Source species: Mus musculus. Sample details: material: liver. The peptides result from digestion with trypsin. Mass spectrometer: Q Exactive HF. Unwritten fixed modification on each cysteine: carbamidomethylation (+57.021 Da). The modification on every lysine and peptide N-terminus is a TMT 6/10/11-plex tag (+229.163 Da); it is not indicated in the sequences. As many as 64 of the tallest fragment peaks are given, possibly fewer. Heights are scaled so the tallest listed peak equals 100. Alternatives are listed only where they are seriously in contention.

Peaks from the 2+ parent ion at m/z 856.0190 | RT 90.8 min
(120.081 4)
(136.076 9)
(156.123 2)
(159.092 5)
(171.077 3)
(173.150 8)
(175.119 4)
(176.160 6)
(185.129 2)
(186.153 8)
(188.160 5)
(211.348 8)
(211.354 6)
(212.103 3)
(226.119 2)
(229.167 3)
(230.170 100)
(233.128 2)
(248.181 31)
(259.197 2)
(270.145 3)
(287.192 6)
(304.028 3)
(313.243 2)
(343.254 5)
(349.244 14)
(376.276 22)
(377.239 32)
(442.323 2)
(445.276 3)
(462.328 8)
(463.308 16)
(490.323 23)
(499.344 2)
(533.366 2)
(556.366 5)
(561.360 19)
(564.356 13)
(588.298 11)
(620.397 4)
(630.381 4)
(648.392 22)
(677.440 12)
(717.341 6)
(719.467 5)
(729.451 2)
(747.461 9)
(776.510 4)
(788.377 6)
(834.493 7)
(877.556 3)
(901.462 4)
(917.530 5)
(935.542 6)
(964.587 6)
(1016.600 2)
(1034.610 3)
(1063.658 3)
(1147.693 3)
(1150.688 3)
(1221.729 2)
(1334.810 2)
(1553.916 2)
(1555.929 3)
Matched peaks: 376.276 -> y1 +K, 463.308 -> y2 +S, 564.356 -> y3 +T, 677.440 -> y4 +L, 776.510 -> y5 +V, 877.556 -> y6 +T, 964.587 -> y7 +S, 1063.658 -> y8 +V, 1150.688 -> y9 +S, 1221.729 -> y10 +A, 1334.810 -> y11 +L, 377.239 -> b1 +F, 490.323 -> b2 +L, 561.360 -> b3 +A, 648.392 -> b4 +S, 747.461 -> b5 +V, 834.493 -> b6 +S, 935.542 -> b7 +T, 1034.610 -> b8 +V, 1147.693 -> b9 +L, 630.381 -> b4-H2O, 729.451 -> b5-H2O, 917.530 -> b7-H2O, 1016.600 -> b8-H2O, 349.244 -> a1, 462.328 -> a2, 533.366 -> a3, 620.397 -> a4, 719.467 -> a5, 185.129 -> internal LA, 120.081 -> F immonium, 230.170 -> cleaved tag
Candidate: FLASVSTVLTSK [0.45] or FIASVSTVLTSK [0.45]
The I/L forms fit the peaks equally well.
Measured neutral mass: 1710.023 Da
Probably co-isolated: GWDEALLTMSK (2+), giving 588.298 -> b3, 717.341 -> b4, 788.377 -> b5, 901.462 -> b6